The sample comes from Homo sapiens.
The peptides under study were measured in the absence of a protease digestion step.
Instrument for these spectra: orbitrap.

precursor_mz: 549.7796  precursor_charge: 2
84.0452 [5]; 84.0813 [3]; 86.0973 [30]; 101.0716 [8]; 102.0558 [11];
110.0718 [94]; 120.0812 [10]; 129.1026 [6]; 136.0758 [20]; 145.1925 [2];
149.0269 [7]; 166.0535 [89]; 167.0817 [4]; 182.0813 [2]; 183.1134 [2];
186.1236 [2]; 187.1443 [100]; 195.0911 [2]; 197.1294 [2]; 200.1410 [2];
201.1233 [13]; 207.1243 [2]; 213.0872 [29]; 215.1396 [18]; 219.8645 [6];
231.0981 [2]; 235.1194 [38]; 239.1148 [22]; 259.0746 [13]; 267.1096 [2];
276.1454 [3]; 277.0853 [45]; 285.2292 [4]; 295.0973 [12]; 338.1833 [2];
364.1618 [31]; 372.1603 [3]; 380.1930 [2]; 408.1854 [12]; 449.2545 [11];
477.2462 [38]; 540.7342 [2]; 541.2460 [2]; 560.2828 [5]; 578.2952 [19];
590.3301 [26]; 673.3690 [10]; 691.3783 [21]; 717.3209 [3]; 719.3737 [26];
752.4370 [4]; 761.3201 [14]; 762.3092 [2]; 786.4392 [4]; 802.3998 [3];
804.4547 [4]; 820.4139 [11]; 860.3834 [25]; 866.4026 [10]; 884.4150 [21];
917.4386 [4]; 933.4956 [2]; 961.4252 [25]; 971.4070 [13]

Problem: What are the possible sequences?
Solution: TLPHEILEM[+15.9949], probability 0.99

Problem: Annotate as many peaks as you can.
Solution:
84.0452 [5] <immonium E-18>; 84.0813 [3] <unknown>; 86.0973 [30] <immonium L/I>; 101.0716 [8] <unknown>; 102.0558 [11] <immonium E>;
110.0718 [94] <immonium H>; 120.0812 [10] <unknown>; 129.1026 [6] <unknown>; 136.0758 [20] <unknown>; 145.1925 [2] <unknown>;
149.0269 [7] <unknown>; 166.0535 [89] <y1>; 167.0817 [4] <unknown>; 182.0813 [2] <unknown>; 183.1134 [2] <unknown>;
186.1236 [2] <unknown>; 187.1443 [100] <a2>; 195.0911 [2] <unknown>; 197.1294 [2] <b2-18>; 200.1410 [2] <unknown>;
201.1233 [13] <unknown>; 207.1243 [2] <PH-28 internal>; 213.0872 [29] <unknown>; 215.1396 [18] <b2>; 219.8645 [6] <unknown>;
231.0981 [2] <y2-64>; 235.1194 [38] <PH internal>; 239.1148 [22] <HE-28 internal>; 259.0746 [13] <unknown>; 267.1096 [2] <HE internal>;
276.1454 [3] <unknown>; 277.0853 [45] <y2-18>; 285.2292 [4] <unknown>; 295.0973 [12] <y2>; 338.1833 [2] <unknown>;
364.1618 [31] <PHE internal>; 372.1603 [3] <unknown>; 380.1930 [2] <HEI internal>; 408.1854 [12] <y3>; 449.2545 [11] <b4>;
477.2462 [38] <LPHE internal>; 540.7342 [2] <unknown>; 541.2460 [2] <unknown>; 560.2828 [5] <b5-18>; 578.2952 [19] <b5>;
590.3301 [26] <PHEIL internal>; 673.3690 [10] <b6-18>; 691.3783 [21] <b6>; 717.3209 [3] <unknown>; 719.3737 [26] <PHEILE internal>;
752.4370 [4] <unknown>; 761.3201 [14] <unknown>; 762.3092 [2] <unknown>; 786.4392 [4] <b7-18>; 802.3998 [3] <unknown>;
804.4547 [4] <b7>; 820.4139 [11] <unknown>; 860.3834 [25] <unknown>; 866.4026 [10] <y7-18>; 884.4150 [21] <y7>;
917.4386 [4] <unknown>; 933.4956 [2] <b8>; 961.4252 [25] <unknown>; 971.4070 [13] <unknown>

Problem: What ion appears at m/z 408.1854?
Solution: The signal at m/z 408.1854 corresponds to y3, namely the last 3 residues (LEM), charge 1+.

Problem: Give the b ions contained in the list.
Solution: b2, b4, b5, b6, b7 and b8.